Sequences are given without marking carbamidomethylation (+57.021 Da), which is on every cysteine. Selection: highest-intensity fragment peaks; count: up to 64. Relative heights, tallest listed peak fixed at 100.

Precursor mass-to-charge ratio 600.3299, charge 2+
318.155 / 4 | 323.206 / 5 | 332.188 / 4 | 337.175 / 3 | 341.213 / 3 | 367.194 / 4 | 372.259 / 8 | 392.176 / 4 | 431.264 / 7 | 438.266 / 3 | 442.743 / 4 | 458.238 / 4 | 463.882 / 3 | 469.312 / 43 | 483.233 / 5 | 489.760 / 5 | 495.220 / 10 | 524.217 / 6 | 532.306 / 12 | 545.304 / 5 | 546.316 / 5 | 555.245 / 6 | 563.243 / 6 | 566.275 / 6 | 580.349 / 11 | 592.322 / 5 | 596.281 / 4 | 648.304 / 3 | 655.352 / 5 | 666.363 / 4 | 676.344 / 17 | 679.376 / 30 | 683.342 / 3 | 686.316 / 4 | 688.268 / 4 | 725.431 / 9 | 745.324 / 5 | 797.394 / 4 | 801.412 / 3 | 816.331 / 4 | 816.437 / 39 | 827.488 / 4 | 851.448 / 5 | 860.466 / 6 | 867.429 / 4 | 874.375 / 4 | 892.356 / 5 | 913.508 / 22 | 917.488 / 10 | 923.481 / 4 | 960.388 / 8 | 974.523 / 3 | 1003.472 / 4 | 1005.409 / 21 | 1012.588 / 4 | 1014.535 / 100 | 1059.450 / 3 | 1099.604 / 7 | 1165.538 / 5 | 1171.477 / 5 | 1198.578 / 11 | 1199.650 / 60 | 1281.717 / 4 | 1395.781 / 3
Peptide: GKPTHFTVNAK (99%)
PTMs: none
Calculated monoisotopic mass: 1198.6459 Da
Share of listed intensity explained: 44%
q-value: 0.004
Taxon: Homo sapiens
Observed mass: 1198.645 Da
Cleavage: one end was not made by the enzyme
Order not fixed by the main ion series: G1-K2, N9-K11
Fragment matches: 332.188 (y3); 367.194 (b4-17); 431.264 (y4); 483.233 (internal PTHF); 532.306 (y5); 679.376 (y6); 816.437 (y7); 851.448 (b8-17); 917.488 (y8); 1014.535 (y9); 1199.650 (precursor)

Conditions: The sample is from Homo sapiens. The sample was digested using trypsin. Recorded on timsTOF Pro. Fragment m/z values are singly charged equivalents where a charge could be assigned, and as recorded otherwise.